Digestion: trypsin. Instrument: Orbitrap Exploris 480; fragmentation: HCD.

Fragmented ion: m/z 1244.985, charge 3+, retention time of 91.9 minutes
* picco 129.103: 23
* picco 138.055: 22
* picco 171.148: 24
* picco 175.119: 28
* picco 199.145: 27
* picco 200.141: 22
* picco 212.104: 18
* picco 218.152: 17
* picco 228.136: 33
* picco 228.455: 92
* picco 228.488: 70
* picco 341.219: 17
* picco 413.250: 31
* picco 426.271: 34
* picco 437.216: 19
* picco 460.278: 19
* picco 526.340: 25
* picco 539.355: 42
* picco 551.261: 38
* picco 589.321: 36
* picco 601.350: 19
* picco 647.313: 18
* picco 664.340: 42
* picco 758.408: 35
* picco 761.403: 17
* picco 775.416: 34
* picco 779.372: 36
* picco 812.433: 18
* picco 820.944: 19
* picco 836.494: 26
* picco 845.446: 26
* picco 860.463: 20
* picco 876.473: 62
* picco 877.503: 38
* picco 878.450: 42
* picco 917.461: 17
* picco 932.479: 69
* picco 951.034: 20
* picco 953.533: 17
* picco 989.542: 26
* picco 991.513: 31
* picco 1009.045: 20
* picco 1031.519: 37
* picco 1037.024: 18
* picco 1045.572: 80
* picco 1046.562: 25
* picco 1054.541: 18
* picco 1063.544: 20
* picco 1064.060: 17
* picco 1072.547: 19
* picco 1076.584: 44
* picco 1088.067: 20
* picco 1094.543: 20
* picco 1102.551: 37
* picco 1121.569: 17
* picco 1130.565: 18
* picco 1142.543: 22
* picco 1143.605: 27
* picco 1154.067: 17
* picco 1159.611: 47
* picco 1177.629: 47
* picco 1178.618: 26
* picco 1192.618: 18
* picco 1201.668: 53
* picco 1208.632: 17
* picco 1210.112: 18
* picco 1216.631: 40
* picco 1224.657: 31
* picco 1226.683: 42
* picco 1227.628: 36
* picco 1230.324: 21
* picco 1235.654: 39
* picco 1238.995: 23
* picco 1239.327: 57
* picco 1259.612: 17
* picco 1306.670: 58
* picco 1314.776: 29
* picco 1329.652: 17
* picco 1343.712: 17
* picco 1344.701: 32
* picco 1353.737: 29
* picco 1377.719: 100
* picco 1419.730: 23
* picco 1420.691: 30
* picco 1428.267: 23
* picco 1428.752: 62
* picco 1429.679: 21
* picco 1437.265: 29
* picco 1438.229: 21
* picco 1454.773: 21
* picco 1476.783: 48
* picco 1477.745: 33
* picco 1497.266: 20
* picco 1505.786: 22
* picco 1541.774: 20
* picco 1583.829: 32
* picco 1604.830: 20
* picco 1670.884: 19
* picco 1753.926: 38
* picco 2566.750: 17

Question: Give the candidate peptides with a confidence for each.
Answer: VVLNILQDSNRTTEGITSDSLVAETSITSVEELAK
Match probability: 0.99

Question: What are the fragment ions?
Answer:
129.103 y(1)-H2O
171.148 a(2)
199.145 b(2)
200.141 y(2)-H2O
218.152 y(2)
341.219 internal LNI
426.271 b(4)
460.278 y(4)
539.355 b(5)
589.321 y(5)
758.408 y(7)-NH3
775.416 y(7)
812.433 b(15)-NH3++
820.944 b(15)++
876.473 y(8)
877.503 b(8)-H2O
989.542 y(9)
1063.544 b(20)-H2O++
1072.547 b(20)++
1076.584 y(10)
1159.611 y(11)-H2O
1177.629 y(11)
1178.618 b(22)++
1235.654 b(11)-NH3
1238.995 prec-H2O+++
1239.327 prec-NH3+++
1306.670 y(12)
1353.737 b(12)
1377.719 y(13)
1419.730 y(27)++
1454.773 b(13)
1476.783 y(14)
1583.829 b(14)
1753.926 b(16)